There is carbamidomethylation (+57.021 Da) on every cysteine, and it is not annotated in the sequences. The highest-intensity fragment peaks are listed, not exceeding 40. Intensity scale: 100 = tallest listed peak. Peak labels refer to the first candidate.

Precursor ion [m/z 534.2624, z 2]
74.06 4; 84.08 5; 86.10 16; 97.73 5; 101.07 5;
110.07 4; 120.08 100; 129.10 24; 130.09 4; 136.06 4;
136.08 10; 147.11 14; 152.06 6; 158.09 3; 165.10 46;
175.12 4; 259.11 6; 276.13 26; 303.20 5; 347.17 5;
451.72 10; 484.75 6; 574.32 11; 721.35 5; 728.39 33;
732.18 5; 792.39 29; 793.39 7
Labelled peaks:
* 792.39 = y6
* 276.13 = b2
* 86.10 = immonium L/I
* 259.11 = b2-NH3
* 84.08 = immonium K-NH3
* 347.17 = b3
* 721.35 = y5
* 175.12 = y1
* 158.09 = y1-NH3
Top hit: KM[+15.9949]ACLLCR
Conf.: 90%
Competing matches: none in contention
Modifications: oxidation on M2 | Formula: C42H78N14O12S3 | Precursor mass error: +1.6 ppm | Intensity explained: 25% | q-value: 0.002 | Taxon: Homo sapiens | Measured neutral mass: 1066.510 Da | Residues whose order the peaks leave open: K1-M2, C4-C7

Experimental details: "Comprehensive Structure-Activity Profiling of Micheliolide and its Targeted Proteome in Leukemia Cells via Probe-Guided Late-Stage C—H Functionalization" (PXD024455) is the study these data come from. This sample is of Homo sapiens origin. M9-ENL1 lysate, pre-incubated with micheliolide or DMSO, labelled with biotinylated micheliolide probes, neutravidin pull-down, short SDS-PAGE in-gel trypsin digest, C18 desalting; nanoLC C18 60 min gradient, Q Exactive Plus DDA top10. The sample: strain: M9-ENL1; material: cell lysate; extract: neutravidin pull-down with biotinylated micheliolide probe. Peptides were produced with trypsin as the protease. MS/MS on Q Exactive Plus, fragmentation by HCD.